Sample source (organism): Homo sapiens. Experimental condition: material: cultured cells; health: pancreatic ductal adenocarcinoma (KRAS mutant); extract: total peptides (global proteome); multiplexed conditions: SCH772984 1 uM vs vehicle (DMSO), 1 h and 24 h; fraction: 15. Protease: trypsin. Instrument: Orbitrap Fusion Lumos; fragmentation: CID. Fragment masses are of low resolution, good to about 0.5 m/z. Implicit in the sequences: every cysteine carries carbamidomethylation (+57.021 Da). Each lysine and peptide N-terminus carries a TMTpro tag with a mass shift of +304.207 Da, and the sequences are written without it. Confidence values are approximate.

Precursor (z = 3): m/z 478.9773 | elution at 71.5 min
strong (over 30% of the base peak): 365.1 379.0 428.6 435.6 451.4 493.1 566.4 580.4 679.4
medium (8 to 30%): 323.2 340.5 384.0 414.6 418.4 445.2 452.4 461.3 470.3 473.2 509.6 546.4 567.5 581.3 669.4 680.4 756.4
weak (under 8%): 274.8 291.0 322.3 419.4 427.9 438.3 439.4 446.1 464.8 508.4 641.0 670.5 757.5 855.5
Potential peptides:
* IQPILDK (fairly confident)
PTMs: only the fixed ones
Molecular formula: C54[13C]14H117N11[15N]4O17
Monoisotopic mass: 1433.9103 Da
Explained intensity: 64%
Bond coverage: 5 of 6
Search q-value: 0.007
Measured neutral mass: 1433.910 Da
Matched peaks: [(451.4, "y1"), (566.4, "y2"), (679.4, "y3"), (340.5, "y3^2"), (445.2, "y5^2"), (509.6, "y6^2"), (418.4, "b1"), (546.4, "b2"), (756.4, "b4"), (379.0, "b4^2"), (435.6, "b5^2"), (493.1, "b6^2"), (473.2, "precursor-H2O^3"), (419.4, "b1 iso1"), (452.4, "y1 iso1"), (567.5, "y2 iso1"), (680.4, "y3 iso1"), (757.5, "b4 iso1")]